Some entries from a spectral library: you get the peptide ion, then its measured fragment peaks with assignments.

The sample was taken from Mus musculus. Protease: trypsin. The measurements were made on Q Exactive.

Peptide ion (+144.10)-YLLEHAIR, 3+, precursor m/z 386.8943
102.0550:11 (imm(E))
110.0710:100 (imm(H))
112.0870:5 (imm(R-NH3))
120.0810:9
136.0760:18 (imm(Y))
143.1090:5
145.1080:61 (cleaved tag)
156.1130:4
157.1340:18 (internal AI-CO)
158.0920:17 (y1-NH3+)
163.1180:7
175.1190:74 (y1+)
181.1080:6 (internal HA-CO)
185.1280:7 (internal AI)
199.1810:4
209.1030:15 (internal HA)
221.1030:8
228.1340:5
230.1980:7
245.1730:13
246.1570:13
248.6530:15 (y4++)
249.0980:9 (internal EH-H2O)
249.1600:8
255.1450:7
258.1930:13
259.1520:5
267.1090:7 (internal EH)
271.1760:12 (y2-NH3+)
273.1680:52
274.1520:26
280.1780:9 (a1+)
288.2030:19 (y2+)
289.2120:9
290.0810:6
291.2150:23
301.1990:24
304.1770:4
308.1730:40 (b1+)
324.2030:5
330.1890:5
338.1460:4 (internal EHA)
342.2130:5 (y3-NH3+)
343.2080:5
358.2570:5
359.2400:66 (y3+)
385.2180:4
393.2620:5 (a2+)
402.2460:11
404.2990:4
421.2570:34 (b2+)
446.2890:5
456.2930:7
479.2720:5 (y4-NH3+)
485.3210:9
491.2750:4
496.2990:24 (y4+)
506.3460:8 (a3+)
515.3300:16
534.3410:15 (b3+)
625.3420:9 (y5+)
628.4140:36
663.3840:7 (b4+)
738.4260:7 (y6+)
How sure: 99%

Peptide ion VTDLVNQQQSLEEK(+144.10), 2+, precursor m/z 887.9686
128.1070:5
145.1090:20 (cleaved tag)
173.1280:12 (a2+)
175.1190:9
178.2110:8
183.1130:23 (b2-H2O+)
185.1640:8
199.1430:6
201.1230:44 (b2+)
214.1190:6 (internal VN)
216.1460:9
217.0820:16 (internal TD)
226.0820:8
228.1810:8
229.1180:19 (internal DL)
240.0970:8
243.1080:15 (internal NQ)
257.1240:7 (internal QQ)
287.1830:9
289.1620:7
291.2150:67 (y1+)
298.1390:70 (b3-H2O+)
300.1370:8
302.1700:5
303.1190:5
316.1500:100 (b3+)
328.1860:8 (internal DLV)
330.1660:33 (internal TDL)
337.1130:8
354.1400:6
370.1970:6
371.1670:7 (internal NQQ)
374.1570:10
383.2290:7
401.2390:33 (a4+)
405.2080:6
408.1890:5
411.2220:5 (b4-H2O+)
420.2570:50 (y2+)
422.2050:5
429.2330:27 (b4+)
500.3170:6
515.2770:8
531.2890:29 (y3-H2O+)
549.3000:47 (y3+)
572.3910:5
573.3910:13
602.2510:13
630.4160:5
662.3840:29 (y4+)
731.4060:10 (y5-H2O+)
749.4170:43 (y5+)
859.4600:11 (y6-H2O+)
860.4510:22 (y6-NH3+)
877.4770:17 (y6+)
987.5210:7 (y7-H2O+)
988.5060:19 (y7-NH3+)
1005.5320:12 (y7+)
1116.5660:12 (y8-NH3+)
1133.5959:6 (y8+)
1213.5900:6
1230.5990:7 (y9-NH3+)
1247.6281:14 (y9+)
1267.5920:7
How sure: 99%